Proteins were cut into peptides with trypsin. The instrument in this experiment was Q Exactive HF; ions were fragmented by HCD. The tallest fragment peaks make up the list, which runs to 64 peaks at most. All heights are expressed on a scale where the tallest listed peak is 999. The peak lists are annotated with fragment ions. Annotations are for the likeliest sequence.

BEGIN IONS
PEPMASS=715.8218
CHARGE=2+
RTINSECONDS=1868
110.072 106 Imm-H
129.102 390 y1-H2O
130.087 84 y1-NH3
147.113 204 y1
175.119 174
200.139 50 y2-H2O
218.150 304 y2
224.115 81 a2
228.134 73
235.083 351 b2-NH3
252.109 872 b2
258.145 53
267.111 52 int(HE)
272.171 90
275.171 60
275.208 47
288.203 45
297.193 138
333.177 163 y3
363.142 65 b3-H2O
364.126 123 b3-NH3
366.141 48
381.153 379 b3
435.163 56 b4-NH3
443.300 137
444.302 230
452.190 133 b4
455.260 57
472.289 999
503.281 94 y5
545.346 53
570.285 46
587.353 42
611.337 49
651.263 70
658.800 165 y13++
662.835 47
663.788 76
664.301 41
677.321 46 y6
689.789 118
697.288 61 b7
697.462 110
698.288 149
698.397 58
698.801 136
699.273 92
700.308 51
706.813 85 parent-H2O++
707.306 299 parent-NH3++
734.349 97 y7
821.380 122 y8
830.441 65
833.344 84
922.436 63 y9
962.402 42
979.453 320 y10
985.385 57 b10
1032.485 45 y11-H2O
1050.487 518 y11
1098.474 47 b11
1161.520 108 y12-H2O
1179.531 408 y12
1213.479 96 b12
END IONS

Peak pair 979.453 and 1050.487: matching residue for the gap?
The residue mass of alanine (A) is 71.037, which matches the gap of 71.034.

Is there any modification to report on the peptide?
Yes. Present: propionamide on C9.

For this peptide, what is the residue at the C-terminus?
Lysine, i.e. K.

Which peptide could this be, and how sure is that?
NHEAGTSGC[Propionamide]GIDAK (prob. 90%)

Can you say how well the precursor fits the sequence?
The deviation from the calculated m/z of 715.8201 is +2.4 ppm.